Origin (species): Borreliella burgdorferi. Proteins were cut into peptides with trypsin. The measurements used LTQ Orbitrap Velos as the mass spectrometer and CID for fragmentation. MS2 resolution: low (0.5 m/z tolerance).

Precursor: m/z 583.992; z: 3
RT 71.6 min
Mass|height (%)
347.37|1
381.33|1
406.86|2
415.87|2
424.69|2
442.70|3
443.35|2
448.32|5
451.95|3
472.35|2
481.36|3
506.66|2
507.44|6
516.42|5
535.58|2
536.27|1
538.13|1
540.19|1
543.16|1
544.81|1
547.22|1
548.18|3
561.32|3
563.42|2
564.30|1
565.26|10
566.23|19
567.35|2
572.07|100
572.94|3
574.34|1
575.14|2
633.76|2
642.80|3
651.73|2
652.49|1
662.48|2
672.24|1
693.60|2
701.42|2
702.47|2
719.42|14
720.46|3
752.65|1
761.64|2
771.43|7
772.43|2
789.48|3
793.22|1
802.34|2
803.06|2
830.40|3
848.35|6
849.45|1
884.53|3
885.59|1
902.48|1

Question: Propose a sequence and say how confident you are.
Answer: EVLKGYVLEGTLTAEK
How sure: 99%

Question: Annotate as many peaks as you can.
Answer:
- y4, 448.32
- b8^2, 451.95
- y9^2, 481.36
- b9^2, 516.42
- y5, 561.32
- y6, 662.48
- y7-18, 701.42
- y7, 719.42
- y7 13C, 720.46
- y14^2, 761.64
- b7-18, 771.43
- b7-18 13C, 772.43
- b7, 789.48
- b8-18, 884.53
- b8-18 13C, 885.59

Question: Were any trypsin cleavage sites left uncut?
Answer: The enzyme failed to cut after K4, giving a count of 1.

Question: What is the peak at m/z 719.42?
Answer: m/z: 719.42 | Ion: y7 | Description: the last 7 residues (GTLTAEK), charge 1+

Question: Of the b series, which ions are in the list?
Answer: b7, b8 and b9.

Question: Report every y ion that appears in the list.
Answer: y4, y5, y6, y7, y9 and y14.